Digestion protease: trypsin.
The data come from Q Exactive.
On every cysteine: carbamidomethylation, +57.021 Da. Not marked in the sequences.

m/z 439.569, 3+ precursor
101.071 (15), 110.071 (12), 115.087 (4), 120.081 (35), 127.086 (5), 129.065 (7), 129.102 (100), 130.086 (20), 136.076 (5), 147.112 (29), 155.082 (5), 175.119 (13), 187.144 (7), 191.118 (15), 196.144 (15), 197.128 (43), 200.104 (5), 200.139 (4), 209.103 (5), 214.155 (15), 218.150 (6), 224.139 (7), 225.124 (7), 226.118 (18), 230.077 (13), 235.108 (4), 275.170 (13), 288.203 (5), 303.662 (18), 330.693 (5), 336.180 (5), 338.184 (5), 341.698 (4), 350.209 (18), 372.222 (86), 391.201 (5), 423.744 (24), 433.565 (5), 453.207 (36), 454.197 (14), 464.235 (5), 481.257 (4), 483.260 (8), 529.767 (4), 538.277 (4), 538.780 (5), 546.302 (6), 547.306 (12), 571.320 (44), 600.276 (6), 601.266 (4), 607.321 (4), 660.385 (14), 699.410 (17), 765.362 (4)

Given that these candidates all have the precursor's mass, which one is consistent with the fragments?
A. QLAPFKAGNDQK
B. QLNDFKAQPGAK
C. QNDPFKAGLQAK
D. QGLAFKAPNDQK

Best fit: B

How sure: 99%
Marked peaks: a(1) at 101.071; imm F at 120.081; int PG-CO at 127.086; int GA at 129.065; y(1)-H2O at 129.102; y(1)-NH3 at 130.086; y(1) at 147.112; int PG at 155.082; int AQ at 200.104; y(2)-H2O at 200.139; a(2) at 214.155; y(2) at 218.150; b(2)-H2O at 224.139; b(2)-NH3 at 225.124; int QP at 226.118; int ND at 230.077; y(3) at 275.170; b(3)-H2O at 338.184; y(7)-NH3++ at 341.698; y(7)++ at 350.209; y(4) at 372.222; y(8)++ at 423.744; parent-H2O+++ at 433.565; b(4)-H2O at 453.207; b(8)-H2O++ at 464.235; y(9)++ at 481.257; y(10)-NH3++ at 529.767; y(10)++ at 538.277; y(10)++ M+1 at 538.780; y(6) at 571.320; b(5)-H2O at 600.276; y(7) at 699.410